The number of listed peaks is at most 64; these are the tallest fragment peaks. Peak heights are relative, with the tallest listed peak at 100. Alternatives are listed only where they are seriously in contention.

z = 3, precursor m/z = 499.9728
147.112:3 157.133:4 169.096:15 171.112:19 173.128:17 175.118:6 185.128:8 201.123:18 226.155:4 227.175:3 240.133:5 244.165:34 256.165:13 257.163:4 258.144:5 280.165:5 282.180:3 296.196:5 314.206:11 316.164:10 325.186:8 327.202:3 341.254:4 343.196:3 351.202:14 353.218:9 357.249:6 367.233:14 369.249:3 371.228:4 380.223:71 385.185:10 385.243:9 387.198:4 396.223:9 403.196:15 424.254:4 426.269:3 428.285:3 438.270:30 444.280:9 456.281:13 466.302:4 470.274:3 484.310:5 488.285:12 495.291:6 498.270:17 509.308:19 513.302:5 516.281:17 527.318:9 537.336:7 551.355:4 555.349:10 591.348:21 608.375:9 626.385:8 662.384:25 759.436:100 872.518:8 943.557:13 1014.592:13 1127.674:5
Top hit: AVSILAALPAFSLPK
Confidence: 0.99
Modifications: none
Share of listed intensity explained: 73%
Bonds covered: 13 of 14
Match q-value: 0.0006
Order not shown by the fragments: A1-V2
Assigned peaks:
147.112,y1
244.165,y2
357.249,y3
444.280,y4
591.348,y5
662.384,y6
759.436,y7
380.223,y7++
872.518,y8
943.557,y9
1014.592,y10
1127.674,y11
171.112,b2
258.144,b3
371.228,b4
484.310,b5
555.349,b6
626.385,b7
226.155,y2-H2O
426.269,y4-H2O
240.133,b3-H2O
353.218,b4-H2O
466.302,b5-H2O
537.336,b6-H2O
608.375,b7-H2O
157.133,int LA-CO
169.096,int PA
173.128,int SI-CO
185.128,int LA
201.123,int SI
227.175,int IL
256.165,int LAA
282.180,int ALP
296.196,int SIL-H2O
314.206,int SIL
316.164,int PAF
369.249,int ILAA
385.243,int SILA
403.196,int PAFS
516.281,int PAFSL

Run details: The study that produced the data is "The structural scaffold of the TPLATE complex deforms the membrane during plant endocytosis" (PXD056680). The origin of the sample is Arabidopsis thaliana. The digestion used trypsin.